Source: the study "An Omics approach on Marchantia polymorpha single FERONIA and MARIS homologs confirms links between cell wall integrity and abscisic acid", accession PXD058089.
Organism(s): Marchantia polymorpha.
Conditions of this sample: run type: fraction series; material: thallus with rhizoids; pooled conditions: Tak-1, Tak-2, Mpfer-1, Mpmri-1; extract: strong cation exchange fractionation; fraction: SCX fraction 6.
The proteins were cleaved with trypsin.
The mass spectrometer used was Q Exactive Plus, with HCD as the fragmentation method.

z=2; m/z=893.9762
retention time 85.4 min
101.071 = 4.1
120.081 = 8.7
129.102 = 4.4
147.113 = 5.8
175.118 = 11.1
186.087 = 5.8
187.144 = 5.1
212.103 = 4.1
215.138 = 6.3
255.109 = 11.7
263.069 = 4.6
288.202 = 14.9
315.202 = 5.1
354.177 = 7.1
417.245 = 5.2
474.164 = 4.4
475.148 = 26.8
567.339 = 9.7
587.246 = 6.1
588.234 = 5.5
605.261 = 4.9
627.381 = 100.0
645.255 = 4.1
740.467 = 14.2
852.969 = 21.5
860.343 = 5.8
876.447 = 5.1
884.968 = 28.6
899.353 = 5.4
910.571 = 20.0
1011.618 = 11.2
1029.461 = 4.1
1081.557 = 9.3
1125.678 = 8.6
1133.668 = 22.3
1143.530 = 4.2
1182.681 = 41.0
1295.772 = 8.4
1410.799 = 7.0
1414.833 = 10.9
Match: QTM(ox)DLGNTGLIPLEIR
Confidence: 99%
Molecular formula: C76H131N21O26S | Precursor mass error: +4.7 ppm | Matched intensity: 69% | Bonds covered: 10 of 15 | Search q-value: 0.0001 | From protein: Methanethiol oxidase (AXG93_4101s1030, A0A176VE88) | Precursor neutral mass: 1785.938 Da
Peaks accounted for: 175.12 -> y1, 288.20 -> y2, 417.25 -> y3, 627.38 -> y5, 740.47 -> y6, 910.57 -> y8, 1011.62 -> y9, 1182.68 -> y11, 1295.77 -> y12, 1410.80 -> y13, 605.26 -> b5, 212.10 -> b2-H2O, 474.16 -> b4-H2O, 475.15 -> b4-NH3, 587.25 -> b5-H2O, 588.23 -> b5-NH3, 645.26 -> b6-NH3, 860.34 -> b8-NH3, 1029.46 -> b10-H2O, 1143.53 -> b11-NH3, 101.07 -> a1, 884.97 -> parent-H2O^2, 263.07 -> M(ox)D internal